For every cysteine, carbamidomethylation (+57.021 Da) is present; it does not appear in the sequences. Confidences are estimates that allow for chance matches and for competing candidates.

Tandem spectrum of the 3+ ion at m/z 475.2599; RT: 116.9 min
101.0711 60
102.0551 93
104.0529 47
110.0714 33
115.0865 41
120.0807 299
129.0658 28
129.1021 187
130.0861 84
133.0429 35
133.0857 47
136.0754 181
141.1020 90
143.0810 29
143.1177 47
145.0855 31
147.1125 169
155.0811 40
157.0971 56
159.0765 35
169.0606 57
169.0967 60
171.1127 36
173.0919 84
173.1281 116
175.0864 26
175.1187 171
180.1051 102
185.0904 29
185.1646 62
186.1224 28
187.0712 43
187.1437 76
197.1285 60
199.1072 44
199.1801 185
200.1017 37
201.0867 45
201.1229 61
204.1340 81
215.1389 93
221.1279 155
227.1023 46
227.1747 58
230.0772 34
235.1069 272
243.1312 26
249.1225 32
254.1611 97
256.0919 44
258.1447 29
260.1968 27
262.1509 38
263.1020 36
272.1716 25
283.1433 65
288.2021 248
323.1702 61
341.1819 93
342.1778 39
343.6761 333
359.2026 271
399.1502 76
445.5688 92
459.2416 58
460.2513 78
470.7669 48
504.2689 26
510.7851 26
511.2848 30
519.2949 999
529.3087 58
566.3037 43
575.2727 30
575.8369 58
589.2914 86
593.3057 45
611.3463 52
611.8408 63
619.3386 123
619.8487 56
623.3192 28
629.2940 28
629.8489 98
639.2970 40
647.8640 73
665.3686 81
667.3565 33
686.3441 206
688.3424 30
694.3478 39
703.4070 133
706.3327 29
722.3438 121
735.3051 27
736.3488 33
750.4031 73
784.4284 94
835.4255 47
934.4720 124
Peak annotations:
y1: 175.1187
y2: 262.1509
y3: 359.2026
y3++: 180.1051
y5: 529.3087
y8: 784.4284
y9++: 470.7669
y10++: 519.2949
y11++: 575.8369
y13++: 647.8640
b2: 187.0712
y3-NH3: 342.1778
y10-NH3++: 510.7851
b2-H2O: 169.0606
b3-H2O: 256.0919
b6-NH3: 623.3192
b10-H2O: 934.4720
a1: 102.0551
a2: 159.0765
int. GSL: 258.1447
int. PRPSAG: 566.3037
y10-NH3++ iso1: 511.2848
Rank 1: EGSLPRPSAGLPSR [near certain, 99%]
Modified residues: none
Calculated monoisotopic mass: 1422.7579 Da
Precursor error: -0.0 ppm
Explained intensity: 29%
Backbone bonds with an ion: 10 of 13
Protein match: Apoptosis-stimulating of p53 protein 1 (PPP1R13B, Q96KQ4)
Position in protein: 484-497
Order not shown by the fragments: P7-A9, G10-L11

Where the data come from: Taxon: Homo sapiens. Sample details: material: primary fallopian tube epithelial cells. Proteolysis was carried out with trypsin. For these spectra the fragmentation method was HCD.